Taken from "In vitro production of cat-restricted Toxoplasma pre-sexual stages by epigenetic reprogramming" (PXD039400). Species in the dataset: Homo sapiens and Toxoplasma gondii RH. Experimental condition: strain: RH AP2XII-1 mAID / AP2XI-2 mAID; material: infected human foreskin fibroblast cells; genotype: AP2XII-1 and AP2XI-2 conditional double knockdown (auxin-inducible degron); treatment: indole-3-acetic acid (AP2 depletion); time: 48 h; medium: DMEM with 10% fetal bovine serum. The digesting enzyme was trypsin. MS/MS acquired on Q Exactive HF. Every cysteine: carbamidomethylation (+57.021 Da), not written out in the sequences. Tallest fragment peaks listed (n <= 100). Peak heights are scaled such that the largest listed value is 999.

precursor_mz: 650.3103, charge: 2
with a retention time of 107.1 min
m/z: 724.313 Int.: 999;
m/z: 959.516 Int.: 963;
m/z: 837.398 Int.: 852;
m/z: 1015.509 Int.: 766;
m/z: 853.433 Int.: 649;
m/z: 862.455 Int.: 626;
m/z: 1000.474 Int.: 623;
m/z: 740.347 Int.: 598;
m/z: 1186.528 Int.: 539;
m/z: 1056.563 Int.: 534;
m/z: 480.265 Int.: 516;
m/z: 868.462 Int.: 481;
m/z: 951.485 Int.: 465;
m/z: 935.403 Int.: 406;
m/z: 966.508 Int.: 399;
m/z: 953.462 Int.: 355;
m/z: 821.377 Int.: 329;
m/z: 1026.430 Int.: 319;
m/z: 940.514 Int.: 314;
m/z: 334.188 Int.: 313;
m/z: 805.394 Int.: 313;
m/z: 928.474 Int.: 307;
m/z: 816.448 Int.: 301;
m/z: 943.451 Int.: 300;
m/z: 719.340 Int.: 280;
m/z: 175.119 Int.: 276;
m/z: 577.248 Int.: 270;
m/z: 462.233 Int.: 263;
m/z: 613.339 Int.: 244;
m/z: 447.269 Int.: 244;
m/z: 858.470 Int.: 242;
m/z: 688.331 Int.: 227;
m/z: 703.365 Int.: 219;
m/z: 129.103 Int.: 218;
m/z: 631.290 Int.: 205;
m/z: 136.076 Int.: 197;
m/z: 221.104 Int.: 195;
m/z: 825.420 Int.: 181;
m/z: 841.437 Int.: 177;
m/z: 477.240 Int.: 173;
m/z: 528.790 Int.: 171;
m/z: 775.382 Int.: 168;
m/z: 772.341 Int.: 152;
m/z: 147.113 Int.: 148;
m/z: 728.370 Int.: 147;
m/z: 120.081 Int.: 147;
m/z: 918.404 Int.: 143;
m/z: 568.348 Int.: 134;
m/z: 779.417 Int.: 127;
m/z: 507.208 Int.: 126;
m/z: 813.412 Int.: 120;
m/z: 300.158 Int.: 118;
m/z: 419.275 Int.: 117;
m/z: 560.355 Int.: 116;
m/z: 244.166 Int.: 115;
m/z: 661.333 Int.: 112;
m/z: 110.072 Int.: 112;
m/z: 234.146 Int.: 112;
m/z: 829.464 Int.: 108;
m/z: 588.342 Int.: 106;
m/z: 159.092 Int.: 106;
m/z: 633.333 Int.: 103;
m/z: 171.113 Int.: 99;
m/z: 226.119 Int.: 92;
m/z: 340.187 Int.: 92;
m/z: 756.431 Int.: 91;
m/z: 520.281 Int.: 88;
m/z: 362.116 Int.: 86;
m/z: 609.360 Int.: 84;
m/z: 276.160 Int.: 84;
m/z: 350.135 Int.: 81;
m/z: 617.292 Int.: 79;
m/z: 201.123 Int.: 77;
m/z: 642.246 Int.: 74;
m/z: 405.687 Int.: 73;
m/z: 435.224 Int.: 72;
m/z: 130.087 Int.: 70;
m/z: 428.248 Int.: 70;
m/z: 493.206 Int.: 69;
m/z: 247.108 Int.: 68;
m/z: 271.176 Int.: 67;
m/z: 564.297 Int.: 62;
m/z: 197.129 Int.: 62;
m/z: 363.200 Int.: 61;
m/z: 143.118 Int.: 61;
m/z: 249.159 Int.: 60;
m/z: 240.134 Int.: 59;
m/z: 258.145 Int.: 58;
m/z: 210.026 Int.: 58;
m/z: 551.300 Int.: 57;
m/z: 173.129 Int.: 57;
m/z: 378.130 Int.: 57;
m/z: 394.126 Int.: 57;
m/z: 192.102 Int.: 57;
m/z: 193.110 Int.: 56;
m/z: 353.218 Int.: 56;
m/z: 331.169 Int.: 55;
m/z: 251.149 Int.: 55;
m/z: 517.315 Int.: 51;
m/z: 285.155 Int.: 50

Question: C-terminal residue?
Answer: The residue is lysine (K).

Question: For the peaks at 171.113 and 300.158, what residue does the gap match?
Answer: The spacing comes out at 129.045. That corresponds to glutamate (E), residue mass 129.043.

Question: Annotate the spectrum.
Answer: 147.113 -> y1 +K, 276.160 -> y2 +E, 577.248 -> y5 +DDA, 724.313 -> y6 +F, 837.398 -> y7 +L, 1000.474 -> y8 +Y, 1186.528 -> y10 +GE, 171.113 -> b2 +LG, 300.158 -> b3 +E, 129.103 -> y1-H2O, 130.087 -> y1-NH3, 258.145 -> y2-H2O, 935.403 -> b8-H2O, 143.118 -> a2, 350.135 -> internal GEY, 378.130 -> internal FDD, 120.081 -> immonium F, 136.076 -> immonium Y

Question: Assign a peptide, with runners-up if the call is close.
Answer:
- LGEYLFDDAEK - firm, 99%

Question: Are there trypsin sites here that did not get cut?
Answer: None were missed.

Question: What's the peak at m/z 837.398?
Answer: m/z 837.398 is y7: the last 7 residues (LFDDAEK), charge 1+.